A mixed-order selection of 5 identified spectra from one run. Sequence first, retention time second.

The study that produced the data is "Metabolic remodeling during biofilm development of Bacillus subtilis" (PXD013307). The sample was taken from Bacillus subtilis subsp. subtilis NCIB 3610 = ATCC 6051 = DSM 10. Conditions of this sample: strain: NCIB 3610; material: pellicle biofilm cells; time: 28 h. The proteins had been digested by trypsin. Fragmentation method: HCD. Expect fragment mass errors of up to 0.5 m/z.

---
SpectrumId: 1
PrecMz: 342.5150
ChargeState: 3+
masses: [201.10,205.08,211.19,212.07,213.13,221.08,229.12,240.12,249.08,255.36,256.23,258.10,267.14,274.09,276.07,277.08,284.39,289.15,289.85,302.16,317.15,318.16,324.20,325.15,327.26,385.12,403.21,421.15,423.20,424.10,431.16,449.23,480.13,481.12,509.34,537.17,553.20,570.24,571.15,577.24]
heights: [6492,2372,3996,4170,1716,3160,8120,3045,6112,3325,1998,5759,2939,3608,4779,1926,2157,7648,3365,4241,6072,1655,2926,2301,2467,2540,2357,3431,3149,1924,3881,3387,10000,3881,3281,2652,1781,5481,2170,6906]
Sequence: FTSIPGFEK - near certain
Assigned peaks: y2 = 276.07, y3 = 423.20, y4 = 480.13, y5 = 577.24, y5++ = 289.15, b2 = 249.08, b4 = 449.23, b5++ = 274.09, b6++ = 302.16, a2 = 221.08, y4 isotope = 481.12
Recorded at 29.7 min

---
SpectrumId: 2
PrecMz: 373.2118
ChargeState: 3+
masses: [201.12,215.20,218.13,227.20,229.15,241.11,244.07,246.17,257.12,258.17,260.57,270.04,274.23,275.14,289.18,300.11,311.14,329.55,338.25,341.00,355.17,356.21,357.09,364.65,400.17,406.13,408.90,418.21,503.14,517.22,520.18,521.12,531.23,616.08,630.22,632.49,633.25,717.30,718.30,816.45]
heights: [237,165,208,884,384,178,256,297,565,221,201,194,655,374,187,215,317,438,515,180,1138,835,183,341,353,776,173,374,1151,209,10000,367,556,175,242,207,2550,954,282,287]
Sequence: ISTVSTERPK - near certain
Assigned peaks: y2 = 244.07, y3 = 400.17, y5 = 630.22, y6 = 717.30, y7 = 816.45, y9++ = 503.14, y2-NH3 = 227.20
Recorded at 18.3 min

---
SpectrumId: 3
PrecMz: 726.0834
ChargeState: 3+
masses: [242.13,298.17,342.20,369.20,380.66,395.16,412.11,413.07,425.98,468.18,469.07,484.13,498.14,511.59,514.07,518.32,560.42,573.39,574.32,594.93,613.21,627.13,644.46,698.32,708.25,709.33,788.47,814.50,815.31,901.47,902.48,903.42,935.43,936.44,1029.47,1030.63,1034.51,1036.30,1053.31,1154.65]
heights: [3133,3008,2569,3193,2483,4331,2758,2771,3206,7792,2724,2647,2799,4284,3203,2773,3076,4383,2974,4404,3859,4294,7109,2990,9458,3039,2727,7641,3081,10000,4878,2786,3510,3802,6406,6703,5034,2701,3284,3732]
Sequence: ANRVSLFM[Oxidation]VLQSGLAALLTR - near certain
Assigned peaks: y5 = 573.39, y6 = 644.46, y8 = 814.50, y9 = 901.47, y10 = 1029.47, y19++ = 1053.31, b3 = 342.20, b7 = 788.47, b7++ = 395.16, b8 = 935.43, b8++ = 468.18, b9 = 1034.51, y8 isotope = 815.31, y9 isotope = 902.48
Recorded at 76.3 min

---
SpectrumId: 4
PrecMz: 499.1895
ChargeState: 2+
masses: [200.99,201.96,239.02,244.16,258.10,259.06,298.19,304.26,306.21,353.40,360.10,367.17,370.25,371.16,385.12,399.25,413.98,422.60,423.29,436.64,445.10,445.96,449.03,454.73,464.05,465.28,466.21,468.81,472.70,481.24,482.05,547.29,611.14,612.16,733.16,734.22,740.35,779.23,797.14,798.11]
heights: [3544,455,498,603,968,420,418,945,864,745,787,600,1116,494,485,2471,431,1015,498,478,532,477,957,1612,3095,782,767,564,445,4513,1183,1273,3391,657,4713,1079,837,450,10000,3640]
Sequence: AEGEM[Oxidation]C[Carbamidomethyl]ER - near certain
Assigned peaks: y2 = 304.26, y3 = 464.05, y4 = 611.14, y4++ = 306.21, y5 = 740.35, y6 = 797.14, y6++ = 399.25, b2 = 200.99, b3 = 258.10, y6-H2O = 779.23, y7-H2O++ = 454.73, y4 isotope = 612.16, y6 isotope = 798.11
Recorded at 13.8 min

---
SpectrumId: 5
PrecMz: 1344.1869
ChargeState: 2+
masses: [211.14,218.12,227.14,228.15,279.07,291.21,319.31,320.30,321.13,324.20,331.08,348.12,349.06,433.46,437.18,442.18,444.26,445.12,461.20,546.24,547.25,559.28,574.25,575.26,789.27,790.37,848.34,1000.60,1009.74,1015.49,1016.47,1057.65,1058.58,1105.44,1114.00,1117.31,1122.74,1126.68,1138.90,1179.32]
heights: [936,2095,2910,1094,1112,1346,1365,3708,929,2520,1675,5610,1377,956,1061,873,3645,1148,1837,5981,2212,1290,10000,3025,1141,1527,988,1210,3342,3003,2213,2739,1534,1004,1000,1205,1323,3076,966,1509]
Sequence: ILPLHPESGAPLELDQEC[Carbamidomethyl]EDLLAK - near certain
Assigned peaks: y2 = 218.12, y3 = 331.08, y4 = 444.26, y5 = 559.28, y7 = 848.34, y9 = 1105.44, y19++ = 1057.65, b2 = 227.14, b3 = 324.20, b4 = 437.18, b5 = 574.25, b10 = 1015.49, a5 = 546.24, y4 isotope = 445.12, b5 isotope = 575.26, b10 isotope = 1016.47
Recorded at 50.1 min